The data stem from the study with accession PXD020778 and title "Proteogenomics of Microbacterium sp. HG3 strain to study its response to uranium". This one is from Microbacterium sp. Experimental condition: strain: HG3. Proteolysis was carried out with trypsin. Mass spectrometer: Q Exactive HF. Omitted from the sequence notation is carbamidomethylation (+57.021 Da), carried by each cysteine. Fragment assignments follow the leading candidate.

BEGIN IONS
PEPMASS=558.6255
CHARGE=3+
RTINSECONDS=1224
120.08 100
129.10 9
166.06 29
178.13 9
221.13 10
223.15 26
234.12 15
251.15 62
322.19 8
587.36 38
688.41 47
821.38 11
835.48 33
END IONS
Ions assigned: immonium F 120.08; y1-18 129.10; a2 223.15; b2 251.15; b3 322.19; y6 587.36; y7 688.41; b8-18 821.38; y8 835.48
Plausible peptides:
* LHAGTEETFTGIRGGK [fairly high]
Modified residues: none | Calculated mass: 1672.8533 Da | Mass error: +0.8 ppm | Matched intensity: 84% | Cleavages seen: 5 of 15 | Order not fixed by the main ion series: L1-H2, G4-T8, G11-K16